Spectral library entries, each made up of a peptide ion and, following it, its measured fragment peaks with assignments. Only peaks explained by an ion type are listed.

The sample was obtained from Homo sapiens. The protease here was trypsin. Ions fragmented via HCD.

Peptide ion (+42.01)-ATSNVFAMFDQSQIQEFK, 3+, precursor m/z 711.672
(101.0708, 84) [Imm-Q]
(104.0529, 327) [Imm-M]
(120.0807, 1000) [Imm-F]
(129.1023, 89) [y1-H2O]
(147.1128, 151) [y1]
(187.1075, 113) [a2]
(197.0910, 55) [b2-H2O]
(203.0851, 45) [int. AM]
(215.1028, 97) [b2]
(216.0965, 80) [int. QS]
(235.1098, 42) [int. FD-CO]
(244.0927, 103) [int. DQ]
(258.1105, 46) [int. QE]
(263.1038, 103) [int. FD]
(284.1241, 64) [b3-H2O]
(294.1815, 252) [y2]
(301.1515, 75) [int. SNV]
(394.1453, 92) [int. MFD]
(398.1693, 181) [b4-H2O]
(405.2126, 119) [y3-H2O]
(416.1773, 297) [b4]
(423.2247, 167) [y3]
(487.2498, 127) [a5]
(495.2610, 50) [y8-H2O^2]
(515.2461, 849) [b5]
(533.2743, 58) [y4-H2O]
(534.2549, 105) [y4-NH3]
(551.2827, 248) [y4]
(644.3085, 60) [b6-H2O]
(662.3146, 318) [b6]
(664.3641, 217) [y5]
(715.3386, 80) [b7-H2O]
(716.3303, 80) [b7-NH3]
(733.3517, 407) [b7]
(775.4003, 78) [y6-NH3]
(792.4316, 136) [y6]
(864.3869, 83) [b8]
(879.4573, 444) [y7]
(990.4910, 163) [y8-NH3]
(1007.5180, 157) [y8]
(1105.5085, 124) [y9-NH3]
(1122.5420, 364) [y9]
(1252.5828, 58) [y10-NH3]
(1269.6154, 175) [y10]
How sure: near certain